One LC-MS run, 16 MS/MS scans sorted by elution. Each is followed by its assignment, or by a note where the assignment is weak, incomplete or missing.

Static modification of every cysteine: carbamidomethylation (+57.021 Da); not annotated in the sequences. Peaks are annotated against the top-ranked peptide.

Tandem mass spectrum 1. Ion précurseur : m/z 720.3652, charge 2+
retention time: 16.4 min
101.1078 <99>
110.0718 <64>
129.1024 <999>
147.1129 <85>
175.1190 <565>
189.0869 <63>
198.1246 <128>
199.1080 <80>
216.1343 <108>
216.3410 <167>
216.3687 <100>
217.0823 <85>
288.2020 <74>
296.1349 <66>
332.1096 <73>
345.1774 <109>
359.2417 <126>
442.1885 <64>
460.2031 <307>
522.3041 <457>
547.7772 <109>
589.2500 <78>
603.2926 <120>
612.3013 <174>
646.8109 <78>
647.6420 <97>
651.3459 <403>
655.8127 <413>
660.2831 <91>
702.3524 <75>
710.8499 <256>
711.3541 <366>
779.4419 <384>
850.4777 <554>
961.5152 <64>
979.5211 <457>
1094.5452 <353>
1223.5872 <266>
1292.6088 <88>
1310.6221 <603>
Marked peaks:
101.11 → a1
175.12 → y1
189.09 → int SE-CO
198.12 → b2-H2O
199.11 → b2-NH3
216.13 → b2
217.08 → int SE
288.20 → y2
332.11 → int SED
345.18 → b3
359.24 → y3
442.19 → b4-H2O
460.20 → b4
522.30 → y4
547.78 → y9++
589.25 → b5
603.29 → y10-H2O++
612.30 → y10++
646.81 → y11-H2O++
651.35 → y5
655.81 → y11++
660.28 → b6
710.85 → precursor-H2O++
711.35 → precursor-NH3++
779.44 → y6
850.48 → y7
961.52 → y8-H2O
979.52 → y8
1094.55 → y9
1223.59 → y10
1292.61 → y11-H2O
1310.62 → y11
Best hit: KSEDEAKEYAIR isolated at M+1 99%
Modified residues: none; Calculated monoisotopic mass: 1437.7100 Da; Bonds covered: 11 of 11; Neutral mass: 1438.716 Da (M+1 peak); Residues whose order the peaks leave open: none

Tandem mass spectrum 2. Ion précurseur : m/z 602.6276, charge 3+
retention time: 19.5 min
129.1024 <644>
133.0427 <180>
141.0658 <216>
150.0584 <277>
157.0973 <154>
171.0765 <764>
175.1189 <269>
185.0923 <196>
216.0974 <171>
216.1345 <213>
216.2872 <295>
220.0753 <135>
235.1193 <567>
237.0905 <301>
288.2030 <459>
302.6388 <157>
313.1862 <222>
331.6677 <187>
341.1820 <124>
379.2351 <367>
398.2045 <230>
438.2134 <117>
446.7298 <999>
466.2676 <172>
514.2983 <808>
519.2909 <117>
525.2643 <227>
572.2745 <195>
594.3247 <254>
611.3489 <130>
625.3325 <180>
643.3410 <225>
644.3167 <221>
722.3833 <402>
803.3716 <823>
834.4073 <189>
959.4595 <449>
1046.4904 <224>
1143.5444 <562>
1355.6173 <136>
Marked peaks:
129.10 → int GV-CO
133.04 → immonium C(cam)
157.10 → int GV
175.12 → y1
185.09 → int PS
216.13 → int SK
235.12 → b2
288.20 → y2
313.19 → int PSK
331.67 → b6++
341.18 → int KPD
514.30 → y4
525.26 → int PSKPD
572.27 → y10++
625.33 → y5-H2O
643.34 → y5
644.32 → b6-H2O
803.37 → y6
834.41 → y15++
959.46 → y8
1046.49 → y9
1143.54 → y10
1355.62 → y12
Best hit: HPSKPDPSGVCEPELR isolated at M+1 99%
Modified residues: only the fixed ones; Calculated monoisotopic mass: 1803.8574 Da; Bonds covered: 11 of 15; Neutral mass: 1804.861 Da (M+1 peak); Residues whose order the peaks leave open: S3-K4, P5-D6, G9-V10, P13-E14

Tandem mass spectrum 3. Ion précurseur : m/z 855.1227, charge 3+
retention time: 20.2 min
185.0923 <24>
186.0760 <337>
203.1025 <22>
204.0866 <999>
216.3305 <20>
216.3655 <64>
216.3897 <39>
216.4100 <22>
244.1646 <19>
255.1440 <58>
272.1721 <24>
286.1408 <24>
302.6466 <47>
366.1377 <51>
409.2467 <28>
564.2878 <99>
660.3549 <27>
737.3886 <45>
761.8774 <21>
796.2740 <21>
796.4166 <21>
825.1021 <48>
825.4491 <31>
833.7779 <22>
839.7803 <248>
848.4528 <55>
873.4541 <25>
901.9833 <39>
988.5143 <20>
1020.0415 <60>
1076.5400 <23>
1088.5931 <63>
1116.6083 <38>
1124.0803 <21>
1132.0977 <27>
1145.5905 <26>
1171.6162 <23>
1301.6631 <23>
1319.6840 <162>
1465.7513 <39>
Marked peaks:
185.09 → b2-H2O
203.10 → b2
255.14 → y2-NH3
272.17 → y2
286.14 → b3-H2O
737.39 → b14++
848.45 → precursor-H2O+++
901.98 → y17++
1020.04 → y19-NH3++
1088.59 → y10
1145.59 → b22++
1171.62 → y22-NH3++
Best hit: TTTTTPRPATSTTRPTTTTITTPR isolated at M+2 60%
Neutral mass: 2562.346 Da (M+2 peak)

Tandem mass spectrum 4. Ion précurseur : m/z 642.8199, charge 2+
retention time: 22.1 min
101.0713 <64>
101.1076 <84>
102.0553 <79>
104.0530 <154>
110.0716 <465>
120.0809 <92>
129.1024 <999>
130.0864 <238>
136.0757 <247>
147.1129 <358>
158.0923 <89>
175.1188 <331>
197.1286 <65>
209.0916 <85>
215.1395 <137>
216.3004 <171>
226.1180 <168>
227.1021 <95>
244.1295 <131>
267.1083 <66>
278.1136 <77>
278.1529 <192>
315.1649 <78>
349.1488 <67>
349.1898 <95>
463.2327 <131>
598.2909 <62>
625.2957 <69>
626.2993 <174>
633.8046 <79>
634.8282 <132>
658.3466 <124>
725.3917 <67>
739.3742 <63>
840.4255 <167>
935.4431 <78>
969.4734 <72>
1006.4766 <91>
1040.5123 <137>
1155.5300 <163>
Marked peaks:
101.11 → a1
102.06 → immonium E
104.05 → immonium M
129.10 → y1-H2O
130.09 → y1-NH3
136.08 → immonium Y
147.11 → y1
197.13 → int TL-H2O
215.14 → int TL
226.12 → b2-H2O
227.10 → b2-NH3
244.13 → b2
278.11 → int YN
278.15 → y2
315.16 → b3
349.15 → int YNA
349.19 → y3
463.23 → y4
626.30 → y5
633.80 → precursor-NH3++
658.35 → b6
739.37 → y6
840.43 → y7
935.44 → b8
969.47 → y8
1006.48 → b9
1040.51 → y9
1155.53 → y10
Best hit: KDAETLYNAMK isolated at M+1 99%
Modified residues: none; Calculated monoisotopic mass: 1282.6227 Da; Bonds covered: 10 of 10; Neutral mass: 1283.625 Da (M+1 peak); Residues whose order the peaks leave open: none

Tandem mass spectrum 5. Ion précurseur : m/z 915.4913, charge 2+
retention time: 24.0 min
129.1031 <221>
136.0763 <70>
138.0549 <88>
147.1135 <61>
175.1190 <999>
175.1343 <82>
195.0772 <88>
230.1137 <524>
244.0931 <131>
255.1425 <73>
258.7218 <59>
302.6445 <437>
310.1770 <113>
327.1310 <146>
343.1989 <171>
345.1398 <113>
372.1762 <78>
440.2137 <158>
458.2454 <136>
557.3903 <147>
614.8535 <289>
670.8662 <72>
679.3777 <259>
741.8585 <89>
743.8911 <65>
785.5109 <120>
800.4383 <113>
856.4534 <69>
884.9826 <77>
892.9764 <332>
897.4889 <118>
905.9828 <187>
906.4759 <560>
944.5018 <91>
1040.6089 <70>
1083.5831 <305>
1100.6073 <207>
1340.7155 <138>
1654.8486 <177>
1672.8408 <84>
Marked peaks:
175.12 → y1
230.11 → b2
343.20 → b3
372.18 → int LEE
557.39 → y4
614.85 → y10++
670.87 → y11-NH3++
679.38 → y11++
743.89 → y12++
785.51 → y6
800.44 → y13++
905.98 → precursor-H2O++
906.48 → precursor-NH3++
1083.58 → y9-NH3
1100.61 → y9
1340.72 → y11-NH3
1654.85 → b14
Best hit: TQLEEKGEEVELIRR isolated at M+1 99%
Modified residues: none; Calculated monoisotopic mass: 1827.9690 Da; Bonds covered: 8 of 14; Neutral mass: 1828.968 Da (M+1 peak); Residues whose order the peaks leave open: T1-Q2, G7-E9, V10-E11, L12-R14

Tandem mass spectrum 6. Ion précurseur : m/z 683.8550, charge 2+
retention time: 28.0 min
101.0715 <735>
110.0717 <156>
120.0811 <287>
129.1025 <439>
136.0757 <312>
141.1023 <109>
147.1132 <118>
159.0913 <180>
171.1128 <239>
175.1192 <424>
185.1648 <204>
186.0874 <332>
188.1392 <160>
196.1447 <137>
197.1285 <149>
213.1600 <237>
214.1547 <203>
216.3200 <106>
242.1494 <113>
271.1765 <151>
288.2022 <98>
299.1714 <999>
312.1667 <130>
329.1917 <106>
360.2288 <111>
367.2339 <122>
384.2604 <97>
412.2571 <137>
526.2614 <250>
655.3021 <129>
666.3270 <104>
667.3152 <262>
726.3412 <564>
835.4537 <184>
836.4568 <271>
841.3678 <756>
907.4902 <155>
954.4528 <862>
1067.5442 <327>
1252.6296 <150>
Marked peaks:
101.07 → immonium Q
136.08 → immonium Y
171.11 → b2
175.12 → y1
186.09 → int GQ
214.15 → int QI-CO
242.15 → int QI
271.18 → a3
299.17 → b3
384.26 → a4
412.26 → b4
526.26 → y4
655.30 → y5
726.34 → y6
841.37 → y7
954.45 → y8
1067.54 → y9
Best hit: IGQILDAEYTSR isolated at M+1 99%
Modified residues: none; Calculated monoisotopic mass: 1364.6936 Da; Bonds covered: 8 of 11; Neutral mass: 1365.695 Da (M+1 peak); Residues whose order the peaks leave open: I1-G2, Y9-S11

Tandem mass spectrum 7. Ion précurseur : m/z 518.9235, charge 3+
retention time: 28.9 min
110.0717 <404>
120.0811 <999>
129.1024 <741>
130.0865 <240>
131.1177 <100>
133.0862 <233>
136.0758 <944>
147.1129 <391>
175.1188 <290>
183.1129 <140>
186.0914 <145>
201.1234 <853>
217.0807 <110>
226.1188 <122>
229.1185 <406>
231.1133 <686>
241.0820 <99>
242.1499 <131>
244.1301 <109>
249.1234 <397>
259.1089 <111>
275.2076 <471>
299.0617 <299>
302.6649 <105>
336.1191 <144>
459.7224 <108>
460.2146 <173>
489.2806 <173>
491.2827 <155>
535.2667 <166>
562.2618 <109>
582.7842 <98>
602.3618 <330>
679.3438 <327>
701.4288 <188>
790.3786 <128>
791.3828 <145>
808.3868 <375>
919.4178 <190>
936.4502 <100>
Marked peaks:
120.08 → immonium F
129.10 → y1-H2O
130.09 → y1-NH3
147.11 → y1
249.12 → a2
259.11 → b2-H2O
275.21 → y2
459.72 → y8-H2O++
460.21 → y8-NH3++
491.28 → y4
582.78 → y10++
679.34 → y6
790.38 → y7-H2O
791.38 → y7-H2O isotope
808.39 → y7
919.42 → y8-NH3
936.45 → y8
Best hit: EFIDLQEGMTDKK isolated at M+1 99%
Modified residues: none; Calculated monoisotopic mass: 1552.7443 Da; Bonds covered: 7 of 12; Neutral mass: 1553.749 Da (M+1 peak); Residues whose order the peaks leave open: E1-I3, D4-L5, G8-M9, T10-D11

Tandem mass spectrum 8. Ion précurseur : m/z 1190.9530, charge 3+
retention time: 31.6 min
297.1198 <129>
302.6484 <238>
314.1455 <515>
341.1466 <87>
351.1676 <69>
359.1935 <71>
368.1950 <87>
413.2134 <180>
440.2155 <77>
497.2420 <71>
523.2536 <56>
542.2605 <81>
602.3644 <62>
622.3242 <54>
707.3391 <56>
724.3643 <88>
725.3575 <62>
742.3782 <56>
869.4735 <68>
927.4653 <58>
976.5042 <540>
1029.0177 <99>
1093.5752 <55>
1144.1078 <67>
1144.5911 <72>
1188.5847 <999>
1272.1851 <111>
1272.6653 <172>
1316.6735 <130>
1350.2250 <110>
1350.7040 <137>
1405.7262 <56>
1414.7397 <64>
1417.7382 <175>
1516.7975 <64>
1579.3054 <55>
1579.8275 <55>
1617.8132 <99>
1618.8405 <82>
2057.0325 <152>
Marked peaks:
297.12 → b3-NH3
314.15 → b3
359.19 → int GSIT
413.21 → b4
542.26 → b5
602.36 → y5
724.36 → b7-H2O
725.36 → b7-NH3
742.38 → b7
927.47 → b9
976.50 → y9
1093.58 → y20++
1144.11 → y21++
1188.58 → y11
1272.67 → y24++
1316.67 → y12
1350.70 → y26++
1405.73 → y27-H2O++
1414.74 → y27++
1417.74 → y13
1516.80 → y14
1579.31 → y30++
1617.81 → y15
Best hit: ANQVESLQGVGSITKPN(deam)EVTVTKPDGSTEVINTR isolated at M+1 85%
Modified residues: deamidation on N17; Calculated monoisotopic mass: 3568.8220 Da; Bonds covered: 16 of 33; Neutral mass: 3569.837 Da (M+1 peak); Residues whose order the peaks leave open: A1-Q3, S6-L7, G11-I13, K15-V19, P24-D25, G26-E29, V30-R34

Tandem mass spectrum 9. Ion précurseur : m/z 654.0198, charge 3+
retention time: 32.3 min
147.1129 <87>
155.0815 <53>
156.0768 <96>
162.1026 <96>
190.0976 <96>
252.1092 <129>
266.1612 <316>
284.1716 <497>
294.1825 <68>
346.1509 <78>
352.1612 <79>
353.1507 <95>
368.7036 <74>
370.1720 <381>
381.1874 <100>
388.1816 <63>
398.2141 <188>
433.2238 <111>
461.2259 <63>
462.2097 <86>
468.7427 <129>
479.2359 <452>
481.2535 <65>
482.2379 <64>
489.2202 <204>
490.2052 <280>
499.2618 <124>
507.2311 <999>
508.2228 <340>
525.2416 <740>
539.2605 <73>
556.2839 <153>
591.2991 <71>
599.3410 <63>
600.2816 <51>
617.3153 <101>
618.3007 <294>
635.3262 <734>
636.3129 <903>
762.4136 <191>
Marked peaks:
147.11 → y1
294.18 → y2
368.70 → b6++
433.22 → b7++
468.74 → b8++
599.34 → b5
762.41 → y7
Best hit: KEEVIHEAFLPSNAVFK isolated at M+2 85%
Modified residues: none; Calculated monoisotopic mass: 1957.0309 Da; Bonds covered: 7 of 16; Neutral mass: 1959.038 Da (M+2 peak); Residues whose order the peaks leave open: K1-I5, F9-L10, P11-V15

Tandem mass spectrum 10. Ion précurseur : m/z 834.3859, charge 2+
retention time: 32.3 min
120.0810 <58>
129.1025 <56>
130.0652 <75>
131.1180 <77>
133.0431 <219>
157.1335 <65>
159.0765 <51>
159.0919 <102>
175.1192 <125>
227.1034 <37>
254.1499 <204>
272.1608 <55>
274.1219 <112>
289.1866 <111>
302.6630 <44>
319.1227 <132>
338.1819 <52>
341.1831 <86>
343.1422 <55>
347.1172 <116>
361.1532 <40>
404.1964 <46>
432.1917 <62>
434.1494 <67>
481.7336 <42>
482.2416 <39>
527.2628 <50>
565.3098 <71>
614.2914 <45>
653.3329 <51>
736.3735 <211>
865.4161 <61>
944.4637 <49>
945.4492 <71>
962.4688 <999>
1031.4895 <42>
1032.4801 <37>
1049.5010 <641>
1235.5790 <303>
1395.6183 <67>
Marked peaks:
133.04 → immonium C(cam)
159.08 → b2
159.09 → immonium W
175.12 → y1
227.10 → int PE
254.15 → b3-H2O
272.16 → b3
274.12 → int LC
319.12 → int CW-CO
338.18 → y2
343.14 → int SLC-H2O
347.12 → int CW
361.15 → int SLC
404.20 → a4
432.19 → b4
434.15 → int CWS
481.73 → y9++
565.31 → y5
736.37 → y7
865.42 → y8
944.46 → y9-H2O
945.45 → y9-NH3
962.47 → y9
1031.49 → y10-H2O
1032.48 → y10-NH3
1049.50 → y10
1235.58 → y11
1395.62 → y12
Best hit: ASLCWSPEGNGGLYR isolated at M+1 99%
Modified residues: only the fixed ones; Calculated monoisotopic mass: 1665.7569 Da; Bonds covered: 10 of 14; Neutral mass: 1666.757 Da (M+1 peak); Residues whose order the peaks leave open: A1-S2, G9-N10, G11-L13

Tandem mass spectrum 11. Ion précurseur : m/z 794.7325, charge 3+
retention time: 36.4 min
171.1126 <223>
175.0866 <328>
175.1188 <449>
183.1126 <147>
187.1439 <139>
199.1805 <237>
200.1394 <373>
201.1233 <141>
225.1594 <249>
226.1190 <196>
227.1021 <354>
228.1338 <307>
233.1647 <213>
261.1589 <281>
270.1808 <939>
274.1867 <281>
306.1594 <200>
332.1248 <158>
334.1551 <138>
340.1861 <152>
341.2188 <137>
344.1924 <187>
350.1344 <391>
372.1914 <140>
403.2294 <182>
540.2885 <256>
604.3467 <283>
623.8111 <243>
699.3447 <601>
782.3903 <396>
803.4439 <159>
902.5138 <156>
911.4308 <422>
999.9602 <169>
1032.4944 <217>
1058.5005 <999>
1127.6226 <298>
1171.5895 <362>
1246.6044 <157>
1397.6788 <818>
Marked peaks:
171.11 → int GI
175.12 → y1
227.10 → int PE
228.13 → int IGG
233.16 → int IF-CO
261.16 → int IF
270.18 → b3
274.19 → y2
340.19 → int PEI
341.22 → int GIIG
403.23 → y3
540.29 → y4
699.34 → y11++
782.39 → y6
911.43 → y7
999.96 → y18++
1058.50 → y8
1171.59 → y9
1397.68 → y11
Best hit: VGIIGGSGLDDPEIFENQHEVR isolated at M+1 99%
Modified residues: none; Calculated monoisotopic mass: 2380.1659 Da; Bonds covered: 11 of 21; Neutral mass: 2381.176 Da (M+1 peak); Residues whose order the peaks leave open: V1-I3, G5-D11, P12-E13, N17-Q18

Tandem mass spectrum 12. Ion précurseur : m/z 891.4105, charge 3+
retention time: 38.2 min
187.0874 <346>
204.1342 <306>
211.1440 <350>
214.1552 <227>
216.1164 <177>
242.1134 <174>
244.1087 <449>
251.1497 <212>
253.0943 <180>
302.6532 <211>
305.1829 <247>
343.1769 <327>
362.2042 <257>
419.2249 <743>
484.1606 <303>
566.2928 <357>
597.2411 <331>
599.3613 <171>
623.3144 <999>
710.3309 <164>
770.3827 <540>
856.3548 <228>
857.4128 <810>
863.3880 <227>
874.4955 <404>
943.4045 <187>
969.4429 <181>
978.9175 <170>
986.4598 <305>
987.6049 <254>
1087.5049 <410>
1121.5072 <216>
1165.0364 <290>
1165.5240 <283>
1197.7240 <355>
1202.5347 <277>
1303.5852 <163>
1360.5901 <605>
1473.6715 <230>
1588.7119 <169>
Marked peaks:
204.13 → y2
244.11 → int GW
253.09 → int HD
305.18 → y3
343.18 → b3
362.20 → y4
419.22 → y5
484.16 → int ACHD
566.29 → y6
623.31 → y7
770.38 → y8
857.41 → y9
863.39 → y17++
943.40 → y18++
978.92 → y19++
986.46 → y10
1087.50 → y11
1121.51 → y22++
1202.53 → y12
1303.59 → y13
1360.59 → y14
1473.67 → y15
1588.71 → y16
Best hit: VGWSTALACHDIGTDTESFGFGGTGK isolated at M+1 99%
Modified residues: only the fixed ones; Calculated monoisotopic mass: 2670.2020 Da; Bonds covered: 20 of 25; Neutral mass: 2671.210 Da (M+1 peak); Residues whose order the peaks leave open: V1-W3, T5-L7, G25-K26

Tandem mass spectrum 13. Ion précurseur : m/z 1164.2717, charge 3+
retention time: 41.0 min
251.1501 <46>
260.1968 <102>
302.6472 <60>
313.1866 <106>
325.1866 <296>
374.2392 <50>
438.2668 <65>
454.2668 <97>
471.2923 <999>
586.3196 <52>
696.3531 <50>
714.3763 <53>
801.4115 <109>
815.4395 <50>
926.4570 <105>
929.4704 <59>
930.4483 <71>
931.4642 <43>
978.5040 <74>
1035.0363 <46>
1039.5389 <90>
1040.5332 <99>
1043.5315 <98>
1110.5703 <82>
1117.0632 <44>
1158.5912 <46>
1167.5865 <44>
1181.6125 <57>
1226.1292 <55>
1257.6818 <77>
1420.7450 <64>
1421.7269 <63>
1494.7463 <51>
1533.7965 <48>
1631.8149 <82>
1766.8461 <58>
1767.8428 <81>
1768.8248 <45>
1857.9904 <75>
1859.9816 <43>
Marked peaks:
251.15 → int LH
260.20 → y2
325.19 → int PQV
374.24 → y3
438.27 → int PQVI
454.27 → y4-NH3
471.29 → y4
586.32 → y5
714.38 → y7
801.41 → y8
926.46 → b9
930.45 → y9
978.50 → b19++
1035.04 → b20++
1039.54 → b10
1040.53 → b10 isotope
1043.53 → y10
1110.57 → b11
1158.59 → b22-NH3++
1181.61 → b12
1257.68 → y12
1420.75 → y13
1494.75 → b15
1533.80 → y14
1631.81 → b16
1857.99 → y17
Best hit: TELGSSTLHLAAQQGHPQVIYTLLESGADPNLK isolated at M+2 90%
Modified residues: none; Calculated monoisotopic mass: 3487.7947 Da; Bonds covered: 17 of 32; Neutral mass: 3489.793 Da (M+2 peak); Residues whose order the peaks leave open: T1-H9, Q13-G15, P17-V19, T22-L23, G27-A28, L32-K33

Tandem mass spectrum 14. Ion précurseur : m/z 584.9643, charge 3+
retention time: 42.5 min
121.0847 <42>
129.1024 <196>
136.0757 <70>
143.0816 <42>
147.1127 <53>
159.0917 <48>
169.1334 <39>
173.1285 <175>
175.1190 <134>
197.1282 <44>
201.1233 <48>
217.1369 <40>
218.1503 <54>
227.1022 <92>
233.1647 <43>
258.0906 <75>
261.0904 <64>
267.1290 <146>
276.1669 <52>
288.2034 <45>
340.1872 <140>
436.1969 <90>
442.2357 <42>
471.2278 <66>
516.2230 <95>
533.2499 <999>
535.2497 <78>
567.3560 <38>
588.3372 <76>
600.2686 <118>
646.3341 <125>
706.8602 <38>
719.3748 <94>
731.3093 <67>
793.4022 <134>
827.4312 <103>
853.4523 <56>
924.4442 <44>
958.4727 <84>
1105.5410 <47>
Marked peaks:
169.13 → int VP-CO
175.12 → y1
197.13 → int VP
227.10 → int PE
258.09 → int PC
261.09 → int ME
267.13 → y4++
276.17 → y2
340.19 → int PEL
436.20 → y3
471.23 → b8-NH3++
516.22 → y4-NH3
533.25 → y4
567.36 → b5
600.27 → int PELME
646.33 → y5
731.31 → int PELMEM
793.40 → y6
827.43 → b7
924.44 → y7
958.47 → b8
1105.54 → b9
Best hit: KVPELMEMFIPCTR isolated at M+2 99%
Modified residues: only the fixed ones; Calculated monoisotopic mass: 1749.8616 Da; Bonds covered: 8 of 13; Neutral mass: 1751.871 Da (M+2 peak); Residues whose order the peaks leave open: K1-L5, M6-E7

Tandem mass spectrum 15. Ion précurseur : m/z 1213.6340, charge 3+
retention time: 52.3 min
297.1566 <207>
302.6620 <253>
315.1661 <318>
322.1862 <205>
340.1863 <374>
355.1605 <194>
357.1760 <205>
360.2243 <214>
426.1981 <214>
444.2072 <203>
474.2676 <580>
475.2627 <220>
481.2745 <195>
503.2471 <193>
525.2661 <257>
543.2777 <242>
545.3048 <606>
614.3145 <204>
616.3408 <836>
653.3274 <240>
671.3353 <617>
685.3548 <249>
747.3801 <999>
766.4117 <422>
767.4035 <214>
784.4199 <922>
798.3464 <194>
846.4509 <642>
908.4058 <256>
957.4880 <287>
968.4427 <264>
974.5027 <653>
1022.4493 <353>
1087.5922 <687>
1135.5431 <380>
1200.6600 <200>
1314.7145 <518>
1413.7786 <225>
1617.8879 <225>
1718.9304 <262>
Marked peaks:
297.16 → int SVQ-H2O
315.17 → int SVQ
340.19 → int PLE
357.18 → b4
360.22 → y3
426.20 → b5-H2O
444.21 → b5
474.27 → y4
503.25 → int PLEY
525.27 → b6-H2O
543.28 → b6
545.30 → y5
616.34 → y6
653.33 → b7-H2O
671.34 → b7
747.38 → y7
766.41 → b8-H2O
784.42 → b8
846.45 → y8
957.49 → y9-NH3
974.50 → y9
1087.59 → y10
1314.71 → y12
1413.78 → y13
1617.89 → y15
1718.93 → y16
Best hit: AVGESVQIPLEYYQNNITGFVNLLQVMAANNVK isolated at M+2 95%
Modified residues: none; Calculated monoisotopic mass: 3635.8658 Da; Bonds covered: 17 of 32; Neutral mass: 3637.880 Da (M+2 peak); Residues whose order the peaks leave open: A1-E4, P9-I17, G19-F20, N22-L23, N31-K33

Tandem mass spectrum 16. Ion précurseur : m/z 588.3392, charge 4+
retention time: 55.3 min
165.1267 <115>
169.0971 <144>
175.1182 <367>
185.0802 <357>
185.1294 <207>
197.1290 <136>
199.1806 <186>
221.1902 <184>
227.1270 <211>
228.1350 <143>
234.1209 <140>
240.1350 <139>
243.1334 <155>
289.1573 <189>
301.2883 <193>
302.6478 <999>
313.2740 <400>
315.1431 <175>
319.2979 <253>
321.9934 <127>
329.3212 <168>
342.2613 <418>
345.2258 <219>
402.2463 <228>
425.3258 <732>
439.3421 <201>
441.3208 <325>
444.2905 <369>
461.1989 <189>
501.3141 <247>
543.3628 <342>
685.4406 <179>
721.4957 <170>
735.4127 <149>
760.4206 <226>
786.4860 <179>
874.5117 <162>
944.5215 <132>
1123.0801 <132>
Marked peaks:
175.12 → y1
289.16 → y2
402.25 → y3
501.31 → y4
685.44 → y6
721.50 → b7
786.49 → y7
Best hit: KPLVIVAEDVEGEALTALVLNR isolated at M+1 90%
Modified residues: none; Calculated monoisotopic mass: 2348.3315 Da; Bonds covered: 7 of 21; Neutral mass: 2349.328 Da (M+1 peak); Residues whose order the peaks leave open: K1-A7, E8-L15, A17-L18

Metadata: The sample under study is from Echinococcus multilocularis. The sample: material: metacestode vesicle tissue; method: nanoLC C18, Q Exactive, data-dependent label-free. The proteins were cleaved with trypsin. Fragmented using HCD.